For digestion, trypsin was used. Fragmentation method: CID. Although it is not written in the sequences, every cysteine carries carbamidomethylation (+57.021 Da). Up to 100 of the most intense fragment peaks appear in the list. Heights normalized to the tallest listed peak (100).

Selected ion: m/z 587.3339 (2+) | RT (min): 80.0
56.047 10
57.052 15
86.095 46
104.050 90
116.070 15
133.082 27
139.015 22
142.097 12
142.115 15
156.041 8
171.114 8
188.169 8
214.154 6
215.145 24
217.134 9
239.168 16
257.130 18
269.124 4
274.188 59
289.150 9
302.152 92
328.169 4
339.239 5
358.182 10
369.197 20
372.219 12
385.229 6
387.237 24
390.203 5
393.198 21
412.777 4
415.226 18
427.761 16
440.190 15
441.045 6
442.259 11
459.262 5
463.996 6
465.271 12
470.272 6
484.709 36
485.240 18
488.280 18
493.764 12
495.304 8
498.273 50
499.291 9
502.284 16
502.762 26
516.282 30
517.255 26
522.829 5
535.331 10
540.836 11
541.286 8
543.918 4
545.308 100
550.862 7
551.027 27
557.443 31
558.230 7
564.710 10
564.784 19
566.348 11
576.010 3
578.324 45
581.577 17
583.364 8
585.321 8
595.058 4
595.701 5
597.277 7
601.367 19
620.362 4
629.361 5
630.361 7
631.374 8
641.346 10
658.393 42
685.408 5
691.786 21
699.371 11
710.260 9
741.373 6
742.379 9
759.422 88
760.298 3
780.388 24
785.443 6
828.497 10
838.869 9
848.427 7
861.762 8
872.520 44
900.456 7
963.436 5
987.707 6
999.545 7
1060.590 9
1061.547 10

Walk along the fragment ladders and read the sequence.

The precursor appears at m/z 587.3339 with charge 2+; its neutral mass is 1172.653 Da.

Take water plus a proton (19.018) as the start and read the y series from the C-terminus:
y2 274.188: +255.170 = a mass that would fit R + V
y4 488.280: +214.092 = a mass that would fit D + V
y5 545.308: +57.028 = G
y6 658.393: +113.085 = L/I
y7 759.422: +101.029 = T
y8 872.520: +113.098 = L/I
y10 1060.590: +188.070 = a mass that would fit G + M, or S + T
The whole peptide (MH+) lies 113.07 above the last y ion, matching L/I

b ladder (N-terminus first), start = proton (1.007):
b2 171.114: +170.107 = a mass that would fit A + V, or G + L/I
b3 302.152: +131.038 = M
b5 516.282: +214.130 = a mass that would fit L/I + T
b6 629.361: +113.079 = L/I
b 785.443: +156.082 = a mass that would fit R, or G + V
b 999.545: +214.102 = a mass that would fit D + V
Delta mass, final b ion to full peptide (MH+ minus water): 156.10 = R

Across the two ladders, b 171.114 to the complement of y 1060.590: 57.04 = G
Across the two ladders, b 785.443 to the complement of y 488.280: 99.06 = V
Across the two ladders, b 785.443 to the complement of y 274.188: 115.04 = D
Across the two ladders, b 999.545 to the complement of y 274.188: 99.07 = V

The matching sequence is LGMLTLGVDVR, which has a calculated mass of 1172.659 Da. These steps cannot tell L from I.

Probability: 99%
Assignments:
274.188 → y2
488.280 → y4
545.308 → y5
658.393 → y6
759.422 → y7
872.520 → y8
502.284 → y9++
1060.590 → y10
171.114 → b2
302.152 → b3
516.282 → b5
629.361 → b6
785.443 → b8
999.545 → b10
470.272 → y4-H2O
427.761 → y8-H2O++
493.764 → y9-NH3++
498.273 → b5-H2O
578.324 → parent-H2O++
459.262 → int. MLTL
86.095 → imm L/I
104.050 → imm M